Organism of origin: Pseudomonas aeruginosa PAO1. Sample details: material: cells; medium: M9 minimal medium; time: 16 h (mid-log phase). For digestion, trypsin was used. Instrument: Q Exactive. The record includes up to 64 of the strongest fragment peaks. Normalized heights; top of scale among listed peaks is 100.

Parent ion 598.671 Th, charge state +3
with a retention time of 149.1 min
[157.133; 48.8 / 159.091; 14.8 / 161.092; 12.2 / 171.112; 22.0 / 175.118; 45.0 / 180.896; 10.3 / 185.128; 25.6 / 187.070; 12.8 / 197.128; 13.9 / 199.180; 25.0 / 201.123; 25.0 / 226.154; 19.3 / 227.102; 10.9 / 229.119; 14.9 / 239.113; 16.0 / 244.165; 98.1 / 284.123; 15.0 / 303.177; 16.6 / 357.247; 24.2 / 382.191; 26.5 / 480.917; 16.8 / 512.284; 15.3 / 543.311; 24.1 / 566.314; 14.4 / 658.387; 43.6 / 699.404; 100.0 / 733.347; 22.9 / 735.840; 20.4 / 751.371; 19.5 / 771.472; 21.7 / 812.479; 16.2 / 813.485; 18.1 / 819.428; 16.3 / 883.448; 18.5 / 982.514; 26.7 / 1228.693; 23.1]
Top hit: LAIMHPYGVIGVGELPK (confidence 0.99)
Monoisotopic mass: 1792.9910 Da | Share of listed intensity explained: 55% | Bonds covered: 8 of 16 | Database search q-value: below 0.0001 | Species: Pseudomonas aeruginosa
Peak annotations: y7 = 699.404; y2 = 244.165; a2 = 157.133; b9 = 982.514; internal-IMH = 382.191; b2 = 185.128; y3 = 357.247; y5 = 543.311; y12 = 1228.693; internal-IG = 171.112; y2-H2O = 226.154; b8 = 883.448; y8 = 812.479; b5 = 566.314; internal-GE = 187.070